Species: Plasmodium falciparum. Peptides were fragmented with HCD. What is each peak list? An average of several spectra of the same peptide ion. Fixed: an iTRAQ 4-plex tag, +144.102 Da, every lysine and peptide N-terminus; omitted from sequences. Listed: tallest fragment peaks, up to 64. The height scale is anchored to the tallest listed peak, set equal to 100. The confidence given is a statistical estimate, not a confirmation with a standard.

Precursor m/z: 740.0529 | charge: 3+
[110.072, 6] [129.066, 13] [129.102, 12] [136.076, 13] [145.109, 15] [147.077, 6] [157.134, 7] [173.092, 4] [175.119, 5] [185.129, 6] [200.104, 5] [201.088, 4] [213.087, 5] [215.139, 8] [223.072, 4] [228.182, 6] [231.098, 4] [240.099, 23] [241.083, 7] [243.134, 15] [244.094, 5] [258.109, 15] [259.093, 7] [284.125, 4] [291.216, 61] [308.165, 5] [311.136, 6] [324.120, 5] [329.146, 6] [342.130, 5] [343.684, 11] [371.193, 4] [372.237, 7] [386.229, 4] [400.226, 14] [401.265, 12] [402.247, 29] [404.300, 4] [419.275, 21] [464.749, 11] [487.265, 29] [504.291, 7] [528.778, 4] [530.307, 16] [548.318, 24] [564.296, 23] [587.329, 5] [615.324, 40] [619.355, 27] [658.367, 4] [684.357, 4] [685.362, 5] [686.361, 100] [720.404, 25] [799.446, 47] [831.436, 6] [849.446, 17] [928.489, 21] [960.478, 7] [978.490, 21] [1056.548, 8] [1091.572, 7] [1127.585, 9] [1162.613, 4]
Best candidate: VQDQAIEQAIEETAEQK, probability 99%
PTMs: only the fixed ones
Chemical formula: C88[13C]6H156N24[15N]2O35
Monoisotopic mass: 2217.1368 Da
Bond coverage: 15 of 16
Order not fixed by the main ion series: V1-Q2
Annotated peaks: 145.109 = intact tag; 157.134 = internal AI-CO; 173.092 = internal TA; 185.129 = internal AI; 200.104 = internal QA; 201.088 = internal AE; 213.087 = internal ET-H2O; 215.139 = internal IE-CO; 231.098 = internal ET; 240.099 = internal EQ-H2O; 241.083 = internal EE-H2O; 243.134 = internal IE; 244.094 = internal QD; 258.109 = internal EQ; 259.093 = internal EE; 291.216 = y(1); 311.136 = internal EQA-H2O; 329.146 = internal EQA; 371.193 = internal IEQ; 372.237 = b(2); 401.265 = y(2)-H2O; 402.247 = y(2)-NH3; 419.275 = y(2); 487.265 = b(3); 530.307 = y(3)-H2O; 548.318 = y(3); 587.329 = a(4); 615.324 = b(4); 619.355 = y(4); 658.367 = a(5); 686.361 = b(5); 720.404 = y(5); 799.446 = b(6); 831.436 = y(6)-H2O; 849.446 = y(6); 928.489 = b(7); 960.478 = y(7)-H2O; 978.490 = y(7); 1056.548 = b(8); 1091.572 = y(8); 1127.585 = b(9); 1162.613 = y(9)